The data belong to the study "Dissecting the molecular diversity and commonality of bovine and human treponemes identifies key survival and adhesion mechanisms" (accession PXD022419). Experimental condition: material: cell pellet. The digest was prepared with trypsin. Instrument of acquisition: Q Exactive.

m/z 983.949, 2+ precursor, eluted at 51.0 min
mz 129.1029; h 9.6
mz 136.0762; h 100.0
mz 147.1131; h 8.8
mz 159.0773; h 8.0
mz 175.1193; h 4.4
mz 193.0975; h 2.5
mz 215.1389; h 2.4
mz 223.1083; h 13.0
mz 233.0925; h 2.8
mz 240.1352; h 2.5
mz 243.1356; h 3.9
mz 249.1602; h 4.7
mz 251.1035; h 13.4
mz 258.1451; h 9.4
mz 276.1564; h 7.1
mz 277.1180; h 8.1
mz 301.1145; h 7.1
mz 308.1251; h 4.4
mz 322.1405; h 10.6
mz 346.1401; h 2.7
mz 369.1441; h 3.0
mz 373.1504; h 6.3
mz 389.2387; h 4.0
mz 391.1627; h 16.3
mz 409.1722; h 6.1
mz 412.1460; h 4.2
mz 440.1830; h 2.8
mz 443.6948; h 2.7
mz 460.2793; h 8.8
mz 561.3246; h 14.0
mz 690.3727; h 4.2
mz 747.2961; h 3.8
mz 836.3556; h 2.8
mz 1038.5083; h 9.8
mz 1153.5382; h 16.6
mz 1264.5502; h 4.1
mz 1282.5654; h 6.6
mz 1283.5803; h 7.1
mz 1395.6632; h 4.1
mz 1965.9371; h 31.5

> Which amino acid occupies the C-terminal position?
Lysine, written K.

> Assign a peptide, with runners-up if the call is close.
TGYSYLEN[+0.9840]GQYETAIEK
Estimated probability: 0.99

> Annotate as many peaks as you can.
136.08 immonium Y
1153.54 y10+
391.16 b4-H2O+
561.32 y5+
251.10 internal YS
223.11 internal YS-CO
322.14 b3+
1038.51 y9+
129.10 y1-H2O+
258.15 y2-H2O+
460.28 y4+
147.11 y1+
159.08 b2+
276.16 y2+
301.11 internal N[+0.9840]GQ
1282.57 y11+
409.17 b4+
308.13 internal GYS
690.37 y6+
1395.66 y12+
1264.55 y11-H2O+
389.24 y3+
243.14 internal LE
233.09 internal YS-H2O
215.14 internal LE-CO